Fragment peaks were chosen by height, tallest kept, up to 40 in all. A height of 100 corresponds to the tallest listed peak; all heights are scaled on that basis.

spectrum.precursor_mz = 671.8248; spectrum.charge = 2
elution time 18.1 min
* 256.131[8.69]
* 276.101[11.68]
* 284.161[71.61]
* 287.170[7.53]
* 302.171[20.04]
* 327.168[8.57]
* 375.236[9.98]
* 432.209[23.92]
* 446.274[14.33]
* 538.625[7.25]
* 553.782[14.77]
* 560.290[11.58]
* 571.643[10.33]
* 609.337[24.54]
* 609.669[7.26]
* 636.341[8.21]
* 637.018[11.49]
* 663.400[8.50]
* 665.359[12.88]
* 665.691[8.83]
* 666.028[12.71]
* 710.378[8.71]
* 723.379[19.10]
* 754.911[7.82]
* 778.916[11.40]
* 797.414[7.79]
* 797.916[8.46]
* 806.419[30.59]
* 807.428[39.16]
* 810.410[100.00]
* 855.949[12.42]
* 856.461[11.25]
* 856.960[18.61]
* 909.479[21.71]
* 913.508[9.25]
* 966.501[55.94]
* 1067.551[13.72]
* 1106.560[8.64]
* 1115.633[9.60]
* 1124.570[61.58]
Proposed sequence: SMGTGVSNYASLR - secure, 99%
Modifications: none | Elemental formula: C55H91N17O20S | Theoretical neutral mass: 1341.6347 Da | Precursor mass error: +0.3 ppm | Matched intensity: 46% | Bond coverage: 9 of 12 | Precursor neutral mass: 1341.635 Da | Residues the ladder does not order: S1-M2, S11-R13
Fragment annotation: [(375.24, "y3"), (446.27, "y4"), (609.34, "y5"), (723.38, "y6"), (810.41, "y7"), (909.48, "y8"), (966.50, "y9"), (1067.55, "y10"), (1124.57, "y11"), (276.10, "b3"), (1106.56, "y11-H2O"), (553.78, "y11-H2O++")]

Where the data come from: Organism: Myxococcus xanthus. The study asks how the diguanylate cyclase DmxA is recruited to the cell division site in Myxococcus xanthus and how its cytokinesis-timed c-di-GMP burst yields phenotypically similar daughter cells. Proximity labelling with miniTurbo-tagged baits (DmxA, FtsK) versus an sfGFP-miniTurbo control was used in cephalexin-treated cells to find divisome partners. The sample: material: cells; treatment: biotin 100 µM and cephalexin 35 µg/ml; time: 4 h; medium: 1% CTT liquid medium; extract: streptavidin enrichment of biotinylated proteins, on-bead tryptic digest. Cleaved with trypsin. The instrument was Orbitrap Exploris 480, and the fragmentation method was HCD.